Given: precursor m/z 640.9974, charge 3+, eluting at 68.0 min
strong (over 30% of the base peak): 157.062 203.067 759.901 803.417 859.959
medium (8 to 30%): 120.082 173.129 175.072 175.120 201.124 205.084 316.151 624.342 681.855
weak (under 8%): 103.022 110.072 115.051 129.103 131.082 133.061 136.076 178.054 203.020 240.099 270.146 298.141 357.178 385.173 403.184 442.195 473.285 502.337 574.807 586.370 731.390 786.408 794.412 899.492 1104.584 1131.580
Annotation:
y1	175.120
y9^2	574.807
y10^2	624.342
y11^2	681.855
y12^2	731.390
y13^2	759.901
y15^2	859.959
b2	203.067
b3	316.151
b4	403.184
y6-17	786.408
y7-17	899.492
y9-17	1131.580
y14-18^2	794.412
b3-18	298.141
b4-18	385.173
b5-18	442.195
a2	175.072
LS-28 internal	173.129
LS internal	201.124
What it could be:
1. SDLSGVDVTMLNMLNRR | 0.99
PTMs: none
Theoretical neutral mass: 1919.9557 Da
Precursor mass error: +7.6 ppm
Explained intensity: 57%
Bond coverage: 8 of 16
Protein match: Transcriptional activator GLI3 (GLI3, P10071)
Residues: 831-847
Species: Homo sapiens
Observed mass: 1919.970 Da
Order not fixed by the main ion series: S1-D2, T9-R16

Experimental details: Species: Homo sapiens. Sample conditions: strain: U2OS; material: cells; method: Q Exactive HF; fraction: F3. Digested with trypsin. Fragmentation = HCD.